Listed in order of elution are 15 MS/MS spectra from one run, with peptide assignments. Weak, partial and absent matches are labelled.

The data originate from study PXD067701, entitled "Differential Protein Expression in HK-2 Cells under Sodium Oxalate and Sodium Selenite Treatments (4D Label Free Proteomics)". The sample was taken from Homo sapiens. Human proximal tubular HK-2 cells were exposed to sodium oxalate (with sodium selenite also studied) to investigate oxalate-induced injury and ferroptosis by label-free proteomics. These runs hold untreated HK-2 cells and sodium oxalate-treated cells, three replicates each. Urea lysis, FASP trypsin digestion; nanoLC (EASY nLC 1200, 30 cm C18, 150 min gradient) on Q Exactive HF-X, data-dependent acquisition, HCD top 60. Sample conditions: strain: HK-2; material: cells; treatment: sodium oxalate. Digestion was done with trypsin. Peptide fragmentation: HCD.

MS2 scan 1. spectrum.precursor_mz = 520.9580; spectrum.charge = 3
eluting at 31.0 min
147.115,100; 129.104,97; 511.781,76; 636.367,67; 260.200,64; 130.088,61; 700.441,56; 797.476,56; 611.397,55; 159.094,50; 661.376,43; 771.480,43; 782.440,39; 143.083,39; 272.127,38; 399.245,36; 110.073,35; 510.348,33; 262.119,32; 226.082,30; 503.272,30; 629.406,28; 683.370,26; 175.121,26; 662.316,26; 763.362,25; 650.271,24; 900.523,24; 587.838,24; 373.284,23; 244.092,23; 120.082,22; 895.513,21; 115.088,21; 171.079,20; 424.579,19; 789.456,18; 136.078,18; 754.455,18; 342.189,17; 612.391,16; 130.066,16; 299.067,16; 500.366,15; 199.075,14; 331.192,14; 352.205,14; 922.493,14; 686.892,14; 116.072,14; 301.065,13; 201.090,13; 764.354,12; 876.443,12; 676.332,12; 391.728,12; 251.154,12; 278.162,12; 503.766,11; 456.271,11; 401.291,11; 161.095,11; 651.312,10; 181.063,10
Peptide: STTPGGTGIKPFLER
Chance of being right: 90%
Calculated mass: 1559.8308 Da; Organism: Homo sapiens; Precursor neutral mass: 1559.852 Da
Matched peaks: 120.082 [imm(F)] | 161.095 [a2+] | 171.079 [b2-H2O+] | 175.121 [y1+] | 272.127 [b3-H2O+] | 331.192 [y5++] | 399.245 [y3-H2O+] | 424.579 [y12+++] | 587.838 [y11++] | 636.367 [y12++] | 661.376 [y5+] | 686.892 [y13++]

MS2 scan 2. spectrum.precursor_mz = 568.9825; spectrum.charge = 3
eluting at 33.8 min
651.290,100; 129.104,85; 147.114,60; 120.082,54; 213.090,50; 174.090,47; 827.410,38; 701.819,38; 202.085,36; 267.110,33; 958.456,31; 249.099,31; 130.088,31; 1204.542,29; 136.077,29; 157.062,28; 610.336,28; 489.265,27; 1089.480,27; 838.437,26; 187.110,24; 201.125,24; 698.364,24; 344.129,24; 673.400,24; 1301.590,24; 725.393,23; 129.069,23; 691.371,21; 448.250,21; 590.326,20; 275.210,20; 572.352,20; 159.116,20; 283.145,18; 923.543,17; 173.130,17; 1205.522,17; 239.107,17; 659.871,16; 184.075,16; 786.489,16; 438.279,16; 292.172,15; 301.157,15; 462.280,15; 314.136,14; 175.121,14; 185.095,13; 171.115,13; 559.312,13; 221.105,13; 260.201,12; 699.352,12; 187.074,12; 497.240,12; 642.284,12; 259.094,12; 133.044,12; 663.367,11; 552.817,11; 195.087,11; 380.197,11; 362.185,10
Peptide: EHLASMIHLTPTQVK
Chance of being right: 90%
Calculated mass: 1703.9029 Da; Precursor neutral mass: 1703.926 Da
Matched peaks: 129.104 [y1-H2O+] | 130.088 [y1-NH3+] | 147.114 [y1+] | 249.099 [b2-H2O+] | 267.110 [b2+] | 362.185 [b3-H2O+] | 380.197 [b3+] | 462.280 [y8++] | 572.352 [y5+] | 651.290 [b6-H2O+] | 663.367 [y12++] | 673.400 [y6+] | 786.489 [y7+] | 923.543 [y8+]

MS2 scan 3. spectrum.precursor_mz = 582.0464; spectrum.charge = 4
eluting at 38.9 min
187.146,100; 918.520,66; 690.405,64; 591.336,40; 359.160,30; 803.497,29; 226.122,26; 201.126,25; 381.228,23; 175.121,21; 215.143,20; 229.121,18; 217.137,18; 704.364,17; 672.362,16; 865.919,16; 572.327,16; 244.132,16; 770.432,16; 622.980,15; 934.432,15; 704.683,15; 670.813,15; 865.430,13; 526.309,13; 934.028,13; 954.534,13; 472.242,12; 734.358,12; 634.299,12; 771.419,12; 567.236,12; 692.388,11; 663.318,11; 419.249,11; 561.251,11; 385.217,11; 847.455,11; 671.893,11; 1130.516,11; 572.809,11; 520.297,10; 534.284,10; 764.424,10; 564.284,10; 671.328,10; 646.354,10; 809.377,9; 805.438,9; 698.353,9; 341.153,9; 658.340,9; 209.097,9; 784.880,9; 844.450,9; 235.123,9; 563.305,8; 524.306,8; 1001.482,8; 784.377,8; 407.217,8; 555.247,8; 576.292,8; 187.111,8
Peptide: TLPFHSVIYHEDDINYPHK
Chance of being right: 90%
Calculated mass: 2324.1226 Da; Organism: Homo sapiens; Precursor neutral mass: 2324.156 Da
Matched peaks: 187.146 [a2+] | 215.143 [b2+] | 381.228 [y3+] | 622.980 [y15+++] | 634.299 [y10++] | 658.340 [y5+] | 764.424 [b7-H2O+] | 771.419 [y6+] | 865.430 [y14++] | 1001.482 [y8+] | 1130.516 [y9+]

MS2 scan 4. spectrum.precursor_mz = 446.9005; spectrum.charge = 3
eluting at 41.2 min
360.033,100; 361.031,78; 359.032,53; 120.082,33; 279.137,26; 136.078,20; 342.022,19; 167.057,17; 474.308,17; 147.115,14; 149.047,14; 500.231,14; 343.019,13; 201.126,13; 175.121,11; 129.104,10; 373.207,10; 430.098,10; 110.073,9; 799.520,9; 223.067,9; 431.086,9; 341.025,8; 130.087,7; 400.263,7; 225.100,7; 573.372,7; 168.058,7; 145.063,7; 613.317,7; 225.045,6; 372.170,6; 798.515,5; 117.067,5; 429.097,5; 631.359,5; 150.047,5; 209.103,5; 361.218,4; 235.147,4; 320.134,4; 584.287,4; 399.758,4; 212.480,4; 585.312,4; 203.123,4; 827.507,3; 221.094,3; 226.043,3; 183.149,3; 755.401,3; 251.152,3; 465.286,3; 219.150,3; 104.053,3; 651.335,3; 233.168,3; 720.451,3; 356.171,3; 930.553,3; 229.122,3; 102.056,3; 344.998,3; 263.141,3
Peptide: DLAHFPAVDPEK
Chance of being right: 90%
Calculated mass: 1337.6616 Da; Organism: Homo sapiens; Precursor neutral mass: 1337.680 Da
Matched peaks: 102.056 [imm(E)] | 110.073 [imm(H)] | 120.082 [imm(F)] | 129.104 [y1-H2O+] | 130.087 [y1-NH3+] | 147.115 [y1+] | 201.126 [a2+] | 229.122 [b2+] | 373.207 [y3+] | 584.287 [b5+] | 755.401 [y7+]

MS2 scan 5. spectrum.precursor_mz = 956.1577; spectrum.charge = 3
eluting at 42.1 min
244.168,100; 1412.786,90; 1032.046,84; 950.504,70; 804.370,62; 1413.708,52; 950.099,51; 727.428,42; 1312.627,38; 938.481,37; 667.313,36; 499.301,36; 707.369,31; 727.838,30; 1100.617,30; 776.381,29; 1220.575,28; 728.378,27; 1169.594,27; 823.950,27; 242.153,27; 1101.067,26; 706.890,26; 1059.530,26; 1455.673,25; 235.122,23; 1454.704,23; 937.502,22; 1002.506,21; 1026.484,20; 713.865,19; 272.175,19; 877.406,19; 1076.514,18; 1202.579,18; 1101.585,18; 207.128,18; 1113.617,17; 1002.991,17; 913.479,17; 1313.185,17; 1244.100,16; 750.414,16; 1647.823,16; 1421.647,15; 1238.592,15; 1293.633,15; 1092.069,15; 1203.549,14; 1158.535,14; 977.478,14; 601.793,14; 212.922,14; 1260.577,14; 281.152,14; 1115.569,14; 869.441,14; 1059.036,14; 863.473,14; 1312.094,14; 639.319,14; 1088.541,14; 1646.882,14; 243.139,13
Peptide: ELESAHHPFTAPHPSDIHLLYTEPK
Chance of being right: 90%
Calculated mass: 2865.4086 Da; Organism: Homo sapiens; Precursor neutral mass: 2865.451 Da
Matched peaks: 243.139 [b2+] | 244.168 [y2+] | 601.793 [b11-H2O++] | 639.319 [a6+] | 667.313 [b6+] | 706.890 [y12++] | 727.838 [b13++] | 750.414 [y6+] | 776.381 [b14++] | 804.370 [b7+] | 823.950 [y14++] | 863.473 [y7+] | 877.406 [b16++] | 1032.046 [y18++] | 1059.036 [b19++] | 1059.530 [b19++ isotope] | 1092.069 [y19-NH3++] | 1113.617 [y9+] | 1115.569 [b20++] | 1202.579 [b11-H2O+] | 1220.575 [b11+] | 1238.592 [b22-H2O++] | 1312.627 [y23++] | 1454.704 [b13+] | 1646.882 [y14+]

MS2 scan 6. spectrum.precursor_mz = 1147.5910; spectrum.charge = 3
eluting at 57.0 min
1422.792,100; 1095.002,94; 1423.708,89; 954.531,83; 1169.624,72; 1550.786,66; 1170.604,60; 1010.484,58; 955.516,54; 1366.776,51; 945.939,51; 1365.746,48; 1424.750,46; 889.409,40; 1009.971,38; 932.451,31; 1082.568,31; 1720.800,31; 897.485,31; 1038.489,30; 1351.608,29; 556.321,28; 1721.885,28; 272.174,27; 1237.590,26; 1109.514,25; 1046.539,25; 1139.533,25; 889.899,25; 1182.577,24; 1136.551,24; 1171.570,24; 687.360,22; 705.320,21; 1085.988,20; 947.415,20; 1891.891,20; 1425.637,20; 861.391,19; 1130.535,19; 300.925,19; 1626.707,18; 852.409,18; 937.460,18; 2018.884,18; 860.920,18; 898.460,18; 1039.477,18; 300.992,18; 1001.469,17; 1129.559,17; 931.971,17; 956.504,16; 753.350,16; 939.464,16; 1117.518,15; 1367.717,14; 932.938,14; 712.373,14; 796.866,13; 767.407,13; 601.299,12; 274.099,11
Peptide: GMQGPPHPHGIQGGPGSQGIQGPVSQGPLMGLNPR
Chance of being right: 99%
Calculated mass: 3439.6990 Da; Organism: Homo sapiens; Precursor neutral mass: 3439.751 Da
Matched peaks: 272.174 [y2+] | 556.321 [y5+] | 687.360 [y6+] | 705.320 [b7+] | 753.350 [b16++] | 767.407 [y15-NH3++] | 796.866 [b17++] | 889.409 [b19++] | 897.485 [y8+] | 937.460 [b20-NH3++] | 945.939 [b20++] | 954.531 [y9+] | 1001.469 [b21-NH3++] | 1009.971 [b21++] | 1038.489 [b22++] | 1082.568 [y10+] | 1109.514 [b11+] | 1136.551 [b24++] | 1169.624 [y11+] | 1171.570 [b25-NH3++] | 1237.590 [b12+] | 1351.608 [b14+] | 1365.746 [y13+] | 1550.786 [y15+] | 1720.800 [b18+]

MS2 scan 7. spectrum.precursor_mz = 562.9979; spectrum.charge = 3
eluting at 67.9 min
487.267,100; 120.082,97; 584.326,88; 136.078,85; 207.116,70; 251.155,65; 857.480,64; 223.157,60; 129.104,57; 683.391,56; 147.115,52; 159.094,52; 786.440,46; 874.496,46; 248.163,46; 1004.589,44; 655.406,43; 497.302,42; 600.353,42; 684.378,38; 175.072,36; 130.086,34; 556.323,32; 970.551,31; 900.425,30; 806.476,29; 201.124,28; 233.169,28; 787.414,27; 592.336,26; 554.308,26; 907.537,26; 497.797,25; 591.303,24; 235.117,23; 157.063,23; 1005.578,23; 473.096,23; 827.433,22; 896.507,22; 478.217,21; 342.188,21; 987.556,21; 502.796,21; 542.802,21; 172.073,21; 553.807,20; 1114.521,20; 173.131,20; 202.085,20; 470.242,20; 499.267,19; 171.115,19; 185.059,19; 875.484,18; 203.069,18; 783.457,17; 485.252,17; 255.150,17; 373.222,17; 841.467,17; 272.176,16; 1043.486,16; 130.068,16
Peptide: SRPGSVVPTTLFQGIK
Chance of being right: 90%
Calculated mass: 1685.9465 Da; Organism: Homo sapiens; Precursor neutral mass: 1685.972 Da
Matched peaks: 120.082 [imm(F)] | 129.104 [y1-H2O+] | 130.086 [y1-NH3+] | 147.115 [y1+] | 485.252 [b5+] | 502.796 [y9++] | 556.323 [a6+] | 584.326 [b6+] | 592.336 [y5+] | 683.391 [b7+] | 806.476 [y7+] | 907.537 [y8+] | 987.556 [y9-NH3+] | 1004.589 [y9+]

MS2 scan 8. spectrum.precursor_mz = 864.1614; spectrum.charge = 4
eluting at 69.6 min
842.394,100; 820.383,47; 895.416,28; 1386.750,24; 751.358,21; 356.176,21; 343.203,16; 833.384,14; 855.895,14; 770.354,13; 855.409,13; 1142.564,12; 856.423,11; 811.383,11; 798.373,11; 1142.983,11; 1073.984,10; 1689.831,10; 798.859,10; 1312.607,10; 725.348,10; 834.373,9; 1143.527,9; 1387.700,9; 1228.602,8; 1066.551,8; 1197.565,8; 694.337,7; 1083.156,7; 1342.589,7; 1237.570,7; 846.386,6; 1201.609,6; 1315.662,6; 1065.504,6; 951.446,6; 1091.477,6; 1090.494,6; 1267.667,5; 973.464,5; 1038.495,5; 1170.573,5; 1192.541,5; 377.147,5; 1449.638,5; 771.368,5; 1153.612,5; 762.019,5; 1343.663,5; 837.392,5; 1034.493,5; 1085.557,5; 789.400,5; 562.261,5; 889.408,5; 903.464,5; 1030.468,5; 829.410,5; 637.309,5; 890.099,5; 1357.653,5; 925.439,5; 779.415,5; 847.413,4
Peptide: AHFLDADPGFVHSDGTISHHDMYDYLHLSR
Chance of being right: 90%
Calculated mass: 3452.5633 Da; Organism: Homo sapiens; Precursor neutral mass: 3452.616 Da
Matched peaks: 356.176 [b3+] | 637.309 [b6-H2O+] | 762.019 [y19+++] | 770.354 [b7+] | 834.373 [b16++] | 837.392 [y13++] | 846.386 [y29++++] | 895.416 [y23+++] | 903.464 [y7+] | 925.439 [b18-H2O++] | 1030.468 [y17++] | 1066.551 [y8+] | 1073.984 [y18++] | 1142.564 [a11+] | 1170.573 [b11+] | 1197.565 [y9+] | 1312.607 [y10+] | 1449.638 [y11+]

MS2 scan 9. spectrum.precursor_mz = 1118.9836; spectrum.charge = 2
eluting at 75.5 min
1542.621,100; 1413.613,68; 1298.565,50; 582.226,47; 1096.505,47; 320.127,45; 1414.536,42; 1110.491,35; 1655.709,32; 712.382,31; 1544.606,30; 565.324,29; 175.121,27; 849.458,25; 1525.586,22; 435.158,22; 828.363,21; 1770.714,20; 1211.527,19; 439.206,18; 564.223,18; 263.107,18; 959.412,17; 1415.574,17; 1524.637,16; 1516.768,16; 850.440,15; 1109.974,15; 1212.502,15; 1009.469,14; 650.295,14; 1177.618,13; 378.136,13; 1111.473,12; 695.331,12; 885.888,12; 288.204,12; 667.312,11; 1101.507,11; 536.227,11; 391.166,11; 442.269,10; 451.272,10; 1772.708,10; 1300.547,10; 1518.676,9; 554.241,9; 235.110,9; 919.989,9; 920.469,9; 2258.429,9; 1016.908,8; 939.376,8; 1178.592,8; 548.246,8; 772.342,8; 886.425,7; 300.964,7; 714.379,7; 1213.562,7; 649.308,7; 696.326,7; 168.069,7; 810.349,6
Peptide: FGDFDIEDSDSC(cam)HFNYLR
Chance of being right: 99%
Calculated mass: 2235.9167 Da; Organism: Homo sapiens; Precursor neutral mass: 2235.953 Da
Matched peaks: 175.121 [y1+] | 288.204 [y2+] | 320.127 [b3+] | 451.272 [y3+] | 582.226 [b5+] | 712.382 [y5+] | 828.363 [y13++] | 885.888 [y14++] | 939.376 [b8+] | 959.412 [y15++] | 1009.469 [y7+] | 1016.908 [y16++] | 1096.505 [y8+] | 1109.974 [p-H2O++] | 1211.527 [y9+] | 1298.565 [y10+] | 1413.613 [y11+] | 1524.637 [y12-H2O+] | 1525.586 [y12-NH3+] | 1542.621 [y12+] | 1655.709 [y13+] | 1770.714 [y14+]

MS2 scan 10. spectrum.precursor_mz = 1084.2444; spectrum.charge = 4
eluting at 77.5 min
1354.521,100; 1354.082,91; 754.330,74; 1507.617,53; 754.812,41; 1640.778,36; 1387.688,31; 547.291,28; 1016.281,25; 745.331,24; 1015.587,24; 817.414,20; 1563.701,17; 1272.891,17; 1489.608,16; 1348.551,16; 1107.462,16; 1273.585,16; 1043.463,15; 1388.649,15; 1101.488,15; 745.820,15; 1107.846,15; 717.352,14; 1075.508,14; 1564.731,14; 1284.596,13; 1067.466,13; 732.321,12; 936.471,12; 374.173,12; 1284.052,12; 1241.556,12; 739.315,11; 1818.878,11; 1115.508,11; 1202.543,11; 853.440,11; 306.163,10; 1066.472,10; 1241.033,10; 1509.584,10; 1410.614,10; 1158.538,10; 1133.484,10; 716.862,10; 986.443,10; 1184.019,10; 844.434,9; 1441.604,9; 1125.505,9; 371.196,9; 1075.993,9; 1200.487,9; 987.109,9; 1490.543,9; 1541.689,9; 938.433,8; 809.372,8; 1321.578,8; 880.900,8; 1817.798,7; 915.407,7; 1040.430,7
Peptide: FQPFESYDSRPC(cam)LPEHNPYRPSYSYDYEFDLGSDR
Chance of being right: 60%
Precursor neutral mass: 4332.948 Da
Matched peaks: 547.291 [y5+] | 809.372 [y7+] | 938.433 [y8+] | 1101.488 [y9+] | 1115.508 [y18++] | 1241.033 [y20++] | 1354.082 [y22++] | 1410.614 [y23++]

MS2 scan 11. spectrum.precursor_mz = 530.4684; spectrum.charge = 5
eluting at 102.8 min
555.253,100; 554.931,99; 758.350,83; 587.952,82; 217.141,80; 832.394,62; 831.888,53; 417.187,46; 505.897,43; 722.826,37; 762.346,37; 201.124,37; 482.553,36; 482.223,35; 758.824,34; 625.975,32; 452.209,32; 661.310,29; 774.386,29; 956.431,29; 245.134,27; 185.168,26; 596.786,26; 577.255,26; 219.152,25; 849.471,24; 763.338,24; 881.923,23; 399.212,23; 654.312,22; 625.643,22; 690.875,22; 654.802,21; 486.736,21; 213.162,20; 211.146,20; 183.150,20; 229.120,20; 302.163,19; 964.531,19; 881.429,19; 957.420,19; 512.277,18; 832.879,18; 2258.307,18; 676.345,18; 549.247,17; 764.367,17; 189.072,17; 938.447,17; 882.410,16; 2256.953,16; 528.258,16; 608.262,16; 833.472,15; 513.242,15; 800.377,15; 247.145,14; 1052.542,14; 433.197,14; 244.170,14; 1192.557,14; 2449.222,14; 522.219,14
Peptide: MLMGLDLLVFAHDHVGHGQSEGER
Chance of being right: 90%
Calculated mass: 2647.2635 Da; Organism: Homo sapiens; Precursor neutral mass: 2647.306 Da
Matched peaks: 217.141 [a2+] | 245.134 [b2+] | 417.187 [internal-MGLD] | 433.197 [b4+] | 482.223 [y13+++] | 482.553 [y13+++ isotope] | 505.897 [y14+++] | 528.258 [b5-H2O+] | 554.931 [y15+++] | 577.255 [y5+] | 587.952 [y16+++] | 596.786 [y11++] | 625.643 [y17+++] | 625.975 [y17+++ isotope] | 661.310 [b6+] | 722.826 [y13++] | 758.350 [y14++] | 762.346 [y7+] | 774.386 [b7+] | 831.888 [y15++] | 832.394 [y15++ isotope] | 881.429 [y16++] | 881.923 [y16++ isotope] | 956.431 [y9+] | 1192.557 [y11+]

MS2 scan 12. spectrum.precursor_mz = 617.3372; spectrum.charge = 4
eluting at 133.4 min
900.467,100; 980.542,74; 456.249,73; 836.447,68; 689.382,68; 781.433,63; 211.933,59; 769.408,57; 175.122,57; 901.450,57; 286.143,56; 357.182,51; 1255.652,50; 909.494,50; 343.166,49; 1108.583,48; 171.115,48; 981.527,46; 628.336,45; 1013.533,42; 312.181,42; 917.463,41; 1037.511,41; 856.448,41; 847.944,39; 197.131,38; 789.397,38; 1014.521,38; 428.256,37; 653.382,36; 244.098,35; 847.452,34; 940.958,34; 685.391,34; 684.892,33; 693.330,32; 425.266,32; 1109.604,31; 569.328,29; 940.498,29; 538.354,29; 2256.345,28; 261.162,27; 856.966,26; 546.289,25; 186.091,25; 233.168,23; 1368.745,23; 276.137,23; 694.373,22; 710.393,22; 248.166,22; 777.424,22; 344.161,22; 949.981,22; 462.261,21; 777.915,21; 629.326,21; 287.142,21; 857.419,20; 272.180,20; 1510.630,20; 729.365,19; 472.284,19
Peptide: LGDAVIWGTGQLFQAQQDLLHR
Chance of being right: 99%
Calculated mass: 2465.2815 Da; Organism: Homo sapiens; Precursor neutral mass: 2465.320 Da
Matched peaks: 171.115 [b2+] | 175.122 [y1+] | 186.091 [internal-GQ] | 261.162 [y4-NH3++] | 276.137 [internal-FQ] | 286.143 [b3+] | 312.181 [y2+] | 343.166 [internal-GDAV] | 344.161 [internal-GTGQ] | 357.182 [b4+] | 425.266 [y3+] | 428.256 [a5+] | 456.249 [b5+] | 538.354 [y4+] | 546.289 [y9-NH3++] | 569.328 [b6+] | 628.336 [y10++] | 653.382 [y5+] | 684.892 [y11++] | 685.391 [y11++ isotope] | 777.424 [y13++] | 781.433 [y6+] | 847.452 [y15-H2O++] | 847.944 [y15-NH3++] | 856.448 [y15++] | 909.494 [y7+] | 940.498 [y16-H2O++] | 940.958 [y16-NH3++] | 980.542 [y8+] | 1108.583 [y9+] | 1255.652 [y10+] | 1368.745 [y11+]

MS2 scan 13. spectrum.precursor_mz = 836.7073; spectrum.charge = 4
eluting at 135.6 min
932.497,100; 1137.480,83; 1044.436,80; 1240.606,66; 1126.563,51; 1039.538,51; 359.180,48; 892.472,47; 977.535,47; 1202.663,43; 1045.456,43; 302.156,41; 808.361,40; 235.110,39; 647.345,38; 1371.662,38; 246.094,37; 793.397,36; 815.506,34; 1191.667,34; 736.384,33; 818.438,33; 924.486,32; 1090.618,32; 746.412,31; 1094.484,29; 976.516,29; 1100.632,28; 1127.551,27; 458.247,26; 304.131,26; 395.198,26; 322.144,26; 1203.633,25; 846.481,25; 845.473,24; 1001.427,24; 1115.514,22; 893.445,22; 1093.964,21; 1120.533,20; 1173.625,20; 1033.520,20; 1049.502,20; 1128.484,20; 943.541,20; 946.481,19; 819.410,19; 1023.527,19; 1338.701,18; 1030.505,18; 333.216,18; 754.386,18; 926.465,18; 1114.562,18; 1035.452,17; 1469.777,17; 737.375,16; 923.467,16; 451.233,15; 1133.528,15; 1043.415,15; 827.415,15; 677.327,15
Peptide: MNIVPIVNTNDAVVPPAEPNSDLQGVNVISVK
Chance of being right: 90%
Calculated mass: 3342.7493 Da; Organism: Homo sapiens; Precursor neutral mass: 3342.800 Da
Matched peaks: 246.094 [b2+] | 333.216 [y3+] | 359.180 [b3+] | 458.247 [b4+] | 815.506 [y8+] | 932.497 [y18++] | 943.541 [y9+] | 1338.701 [y26++] | 1469.777 [y14+]

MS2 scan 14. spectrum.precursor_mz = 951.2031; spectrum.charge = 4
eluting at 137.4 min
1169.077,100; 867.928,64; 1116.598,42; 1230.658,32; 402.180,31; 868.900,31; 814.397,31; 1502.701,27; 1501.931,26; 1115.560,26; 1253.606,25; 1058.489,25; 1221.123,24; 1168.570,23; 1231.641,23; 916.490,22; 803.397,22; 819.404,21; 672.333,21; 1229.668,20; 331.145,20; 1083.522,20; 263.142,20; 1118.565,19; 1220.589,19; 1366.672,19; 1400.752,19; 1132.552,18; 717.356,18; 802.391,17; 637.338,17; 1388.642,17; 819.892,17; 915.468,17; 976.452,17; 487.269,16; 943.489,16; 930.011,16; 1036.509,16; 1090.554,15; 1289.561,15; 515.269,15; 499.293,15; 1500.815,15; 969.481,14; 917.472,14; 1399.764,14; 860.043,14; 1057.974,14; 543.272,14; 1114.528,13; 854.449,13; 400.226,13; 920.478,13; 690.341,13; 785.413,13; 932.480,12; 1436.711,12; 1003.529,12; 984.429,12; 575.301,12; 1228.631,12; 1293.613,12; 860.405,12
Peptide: VLM(ox)VEEPSMNLEWLYGC(cam)PPPYHTFEEPVYMK
Chance of being right: 80%
Close rivals: VLMVEEPSM(ox)NLEWLYGC(cam)PPPYHTFEEPVYMK (confidence 10%)
Too few site-determining ions to place the modification firmly.
Organism: Homo sapiens; Precursor neutral mass: 3800.783 Da
Matched peaks for the first candidate: 637.338 [y5+] | 717.356 [b6+] | 814.397 [b7+] | 819.404 [y13++] | 867.928 [y14++] | 976.452 [y16++] | 1057.974 [y17++] | 1114.528 [y18++] | 1388.642 [b12+]

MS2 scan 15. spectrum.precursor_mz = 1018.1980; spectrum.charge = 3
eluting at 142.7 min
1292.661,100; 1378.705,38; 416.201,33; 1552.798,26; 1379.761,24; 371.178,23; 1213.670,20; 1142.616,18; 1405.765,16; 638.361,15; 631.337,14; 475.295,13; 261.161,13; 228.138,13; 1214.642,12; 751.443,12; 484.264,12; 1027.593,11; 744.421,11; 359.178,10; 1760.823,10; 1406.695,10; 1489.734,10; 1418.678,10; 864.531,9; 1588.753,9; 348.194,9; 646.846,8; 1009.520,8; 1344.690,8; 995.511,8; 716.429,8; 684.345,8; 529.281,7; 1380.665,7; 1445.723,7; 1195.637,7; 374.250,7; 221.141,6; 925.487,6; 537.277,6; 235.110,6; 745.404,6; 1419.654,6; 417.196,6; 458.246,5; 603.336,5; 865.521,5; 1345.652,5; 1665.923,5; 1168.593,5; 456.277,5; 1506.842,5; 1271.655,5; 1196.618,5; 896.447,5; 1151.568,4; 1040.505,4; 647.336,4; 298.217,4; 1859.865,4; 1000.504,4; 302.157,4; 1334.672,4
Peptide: LALC(cam)GTVLDHLVGEETMADYLLYTLNK
Chance of being right: 99%
Calculated mass: 3051.5297 Da; Organism: Homo sapiens; Precursor neutral mass: 3051.572 Da
Matched peaks: 261.161 [y2+] | 298.217 [b3+] | 374.250 [y3+] | 458.246 [b4+] | 475.295 [y4+] | 638.361 [y5+] | 646.846 [b12++] | 751.443 [y6+] | 864.531 [y7+] | 925.487 [b9-H2O+] | 1027.593 [y8+] | 1142.616 [y9+] | 1151.568 [b21++] | 1195.637 [y10-H2O+] | 1196.618 [y10-NH3+] | 1213.670 [y10+] | 1344.690 [y11+] | 1445.723 [y12+] | 1760.823 [y15+]